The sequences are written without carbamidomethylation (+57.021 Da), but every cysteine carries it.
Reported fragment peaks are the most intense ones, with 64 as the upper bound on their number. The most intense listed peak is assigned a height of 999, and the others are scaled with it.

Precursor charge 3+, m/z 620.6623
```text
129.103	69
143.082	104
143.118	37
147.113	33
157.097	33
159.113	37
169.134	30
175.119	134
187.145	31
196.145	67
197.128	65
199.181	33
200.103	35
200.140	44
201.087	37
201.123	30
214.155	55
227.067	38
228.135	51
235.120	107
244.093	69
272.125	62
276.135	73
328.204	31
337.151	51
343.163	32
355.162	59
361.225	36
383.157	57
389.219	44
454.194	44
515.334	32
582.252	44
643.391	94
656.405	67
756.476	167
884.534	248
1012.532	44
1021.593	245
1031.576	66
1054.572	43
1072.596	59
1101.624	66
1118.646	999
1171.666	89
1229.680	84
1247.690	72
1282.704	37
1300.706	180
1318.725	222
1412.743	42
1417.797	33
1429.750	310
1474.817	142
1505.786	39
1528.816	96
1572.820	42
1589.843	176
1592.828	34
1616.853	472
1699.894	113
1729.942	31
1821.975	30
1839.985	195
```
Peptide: AAQDGVAEPHQLQQLVR
Estimated confidence: 0.99
Formula: C79H130N26O26; Calculated mass: 1858.9650 Da; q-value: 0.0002; Organism: Streptomyces rimosus; Residues whose order the peaks leave open: Q14-V16
Identified fragments: y1 at 175.12, y4 at 515.33, y5 at 643.39, y6 at 756.48, y7 at 884.53, y8 at 1021.59, y9 at 1118.65, y10 at 1247.69, y11 at 1318.73, y12 at 1417.80, y13 at 1474.82, y14 at 1589.84, b2 at 143.08, y9-NH3 at 1101.62, y10-H2O at 1229.68, y11-H2O at 1300.71, y14-NH3 at 1572.82, y15-H2O at 1699.89, int GV-CO at 129.10, int GV at 157.10, int AQ at 200.10, int AE at 201.09, int GVA at 228.14, int PH at 235.12, int QD at 244.09, int DGV at 272.13, int DGVA at 343.16

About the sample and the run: The biological source of the sample is Streptomyces rimosus subsp. rimosus. The sample: material: cells. Cleaved with trypsin. Note that the instrument was Q Exactive HF. Fragments with a clear isotope pattern were recalculated as singly charged ions.